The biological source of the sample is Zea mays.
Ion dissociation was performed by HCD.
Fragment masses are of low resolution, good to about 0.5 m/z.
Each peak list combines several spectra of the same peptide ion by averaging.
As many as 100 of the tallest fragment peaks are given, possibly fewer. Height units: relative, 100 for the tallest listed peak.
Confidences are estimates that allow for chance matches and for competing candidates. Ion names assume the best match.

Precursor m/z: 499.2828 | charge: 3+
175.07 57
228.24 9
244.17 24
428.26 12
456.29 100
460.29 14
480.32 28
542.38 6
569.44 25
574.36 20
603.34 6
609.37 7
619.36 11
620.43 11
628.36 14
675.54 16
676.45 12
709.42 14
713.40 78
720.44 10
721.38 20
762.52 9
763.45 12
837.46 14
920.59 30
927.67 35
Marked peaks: 175.07 y1+, 927.67 y9+, 228.24 b2+, 456.29 b4+, 569.44 b5+, 713.40 b7+, 428.26 a4+, 628.36 a6+
Interpretation: RANNLSGPLSLPTR
ID confidence: 0.90
Modifications: none | Molecular formula: C63H110N22O20 | Calculated mass: 1494.8267 Da | Matched intensity: 55% | Cleavages seen: 5 of 13